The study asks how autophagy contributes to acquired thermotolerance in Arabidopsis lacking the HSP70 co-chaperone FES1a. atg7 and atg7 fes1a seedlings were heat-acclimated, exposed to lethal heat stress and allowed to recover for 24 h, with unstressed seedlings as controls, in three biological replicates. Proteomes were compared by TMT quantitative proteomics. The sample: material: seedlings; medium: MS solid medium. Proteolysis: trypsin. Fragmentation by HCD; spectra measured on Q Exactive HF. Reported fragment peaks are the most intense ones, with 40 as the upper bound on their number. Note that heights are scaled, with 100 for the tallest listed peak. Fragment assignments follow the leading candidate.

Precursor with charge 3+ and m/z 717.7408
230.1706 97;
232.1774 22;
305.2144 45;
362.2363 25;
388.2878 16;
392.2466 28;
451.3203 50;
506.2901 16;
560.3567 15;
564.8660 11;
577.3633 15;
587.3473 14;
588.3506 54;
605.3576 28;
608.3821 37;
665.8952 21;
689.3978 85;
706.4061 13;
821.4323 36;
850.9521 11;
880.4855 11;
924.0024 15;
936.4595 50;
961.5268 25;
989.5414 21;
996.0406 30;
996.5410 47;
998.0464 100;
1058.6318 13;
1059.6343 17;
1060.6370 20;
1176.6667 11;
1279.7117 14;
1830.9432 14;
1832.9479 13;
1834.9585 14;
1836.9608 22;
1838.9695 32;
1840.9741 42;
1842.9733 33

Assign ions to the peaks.
tag ion 305.2144 | b1 392.2466 | y1 451.3203 | b3 506.2901 | y5^2 564.8660 | a4 577.3633 | b4-H2O 587.3473 | b4 605.3576 | y6^2 608.3821 | y7^2 665.8952 | b5 706.4061 | b6 821.4323 | b12^2 850.9521 | y12^2 880.4855 | b7 936.4595

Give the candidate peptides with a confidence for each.
(tmtpro)-SGGVTDDSGSTK(tmtpro)K(tmtpro)
How sure: 0.99

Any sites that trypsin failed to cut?
The sequence shows 1: after K12.

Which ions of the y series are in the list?
y1, y5, y6, y7 and y12.

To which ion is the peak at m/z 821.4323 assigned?
m/z 821.4323 is due to b6, that is, the first 6 residues (SGGVTD), charge 1+.

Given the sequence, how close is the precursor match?
theoretical_mz=717.7406; error=+0.2 ppm.